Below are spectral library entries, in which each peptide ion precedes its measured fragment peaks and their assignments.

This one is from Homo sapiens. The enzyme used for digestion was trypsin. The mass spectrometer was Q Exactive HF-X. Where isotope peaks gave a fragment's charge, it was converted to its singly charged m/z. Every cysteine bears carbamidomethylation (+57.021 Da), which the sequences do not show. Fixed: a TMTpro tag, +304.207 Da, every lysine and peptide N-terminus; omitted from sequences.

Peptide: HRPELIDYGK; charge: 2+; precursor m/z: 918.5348
138.055 13
179.170 10
230.170 66
232.177 12
233.180 21
300.440 11
305.214 48 intact tag
388.289 14
414.278 15 a1
442.274 40 b1
451.320 42 y1
459.301 12
508.342 36 y2
556.354 64
581.349 49 b2-NH3
598.377 80 b2
671.406 139 y3
786.433 29 y4
796.476 26 a4
807.445 14 b4-NH3
824.470 75 b4
899.517 12 y5
910.032 18
920.528 15 b5-NH3
1006.533 17
1009.542 14
1013.606 12
1022.648 26 a6
1033.611 14 b6-NH3
1050.635 32 b6
1067.662 32
1077.564 14
1083.577 11
1093.681 34
1123.642 12 y7-H2O
1148.642 47 b7-NH3
1165.666 573 b7
1239.699 60
1329.731 11
1386.750 25
1395.804 16
1404.766 106
1532.858 25
1586.879 11
1589.873 15
1604.897 52
1607.903 61
1620.908 19
1633.915 10
1638.918 12
1645.899 16
1658.906 124
1663.921 173
1675.931 684
1680.945 999
1702.935 14
1704.922 27
1708.940 53
1820.039 93
1837.068 831
Match confidence: confident

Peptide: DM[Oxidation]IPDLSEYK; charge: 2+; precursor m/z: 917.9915
110.072 32
175.119 37
179.170 32
213.087 73 internal-PD
230.170 287
232.177 66
233.180 110
276.216 37
300.445 49
305.214 159 intact tag
316.113 69
323.225 61
326.171 38 internal-IPD
348.256 52
388.288 73
392.246 115 a1
420.242 679 b1
444.173 62
451.320 468 y1
475.285 79
503.279 419 b2-CH4SO
542.247 32 internal-PDLSE
557.257 45
562.353 126
567.278 360 b2
588.369 303
614.384 390 y2
616.363 546 b3-CH4SO
652.367 252 a3
680.362 306 b3
705.311 39 internal-PDLSEY
743.426 168 y3
828.443 327 b5-CH4SO
830.459 263 y4
851.415 57
884.469 63
892.442 160 b5
926.459 33
941.528 115 b6-CH4SO
943.543 379 y5
994.483 139
999.498 201
1005.528 47 b6
1028.560 36 b7-CH4SO
1058.568 54 y6
1137.614 90 y7-H2O
1153.606 44
1155.622 999 y7
1157.605 102 b8-CH4SO
1221.601 34 b8
1268.709 68 y8
1320.665 62 b9-CH4SO
1351.746 119 y9-CH4SO
1466.770 63
1538.810 43
1591.833 92
1596.836 79
1609.841 552
1613.855 464
1673.843 116
1677.853 153
1752.970 68
1770.979 694
1834.976 219 precursor
Match confidence: confident

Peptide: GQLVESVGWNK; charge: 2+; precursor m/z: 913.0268
110.072 52
159.092 57 imm. W
175.119 150
179.170 49
230.170 413
232.177 96
233.180 145
305.214 373 intact tag
323.224 63
343.188 87
361.198 106
362.236 194 b1
388.289 231
446.282 84
451.320 627 y1
452.301 46
462.300 99 a2
466.241 51
490.295 395 b2
565.364 293 y2
575.385 120 a3
578.311 277
590.395 94
603.379 446 b3
607.422 830
632.364 128
637.380 117
663.400 99
674.452 79 a4
691.394 99
702.448 386 b4
750.378 52
751.444 124 y3
774.424 45
776.474 112
783.352 55
793.501 999
808.465 433 y4
831.491 327 b5
838.434 49
862.515 45
900.511 126 b6-H2O
907.533 117 y5
918.523 233 b6
944.495 134
945.487 57
989.597 58 a7
994.566 149 y6
999.581 134 b7-H2O
1017.592 125 b7
1074.612 176 b8
1123.608 173 y7
1222.658 75
1232.680 79
1241.696 57
1260.691 52 b9
1374.736 52 b10
1567.777 54
1646.858 50
1651.876 58
1663.881 242
1668.895 356
1728.933 102
1808.007 56
Match confidence: confident

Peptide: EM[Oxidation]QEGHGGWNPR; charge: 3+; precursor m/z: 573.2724
110.072 699 imm. H
112.087 45 imm. R-NH3
116.071 23
140.082 28
150.066 25
158.092 56 y1-NH3
159.092 53 imm. W
167.093 142 internal-GH-CO
175.119 176 y1
178.061 30
195.088 127 internal-GH
209.908 123
212.103 30 internal-NP
230.170 29
255.145 266 y2-NH3
259.151 52
272.172 212 y2
278.124 23
291.150 29
300.439 33
300.451 32
301.129 38 internal-WN
305.214 51 intact tag
323.225 46
348.256 25
369.188 42 y3-NH3
386.215 58 y3
403.197 26
406.263 44 a1
415.173 29 internal-GGWN
434.257 210 b1
440.712 51 y8++
467.717 27
470.744 43
484.742 27
513.254 27
517.295 115 b2-CH4SO
534.322 45
546.266 49
546.358 59
560.750 33 y10-NH3++
564.820 30
581.294 99 b2
610.783 34
629.316 201 y5
645.354 110 b3-CH4SO
686.337 999 y6
709.352 59 b3
746.402 26
750.347 31
774.395 73 b4-CH4SO
823.396 372 y7
831.418 179 b5-CH4SO
838.392 27 b4
845.380 107
880.418 332 y8
895.415 65 b5
991.448 24 y9-H2O
1009.462 143 y9
1120.492 23 y10-NH3
1137.514 51 y10
1220.552 85 y11-CH4SO
1567.769 80
1653.806 168
Match confidence: confident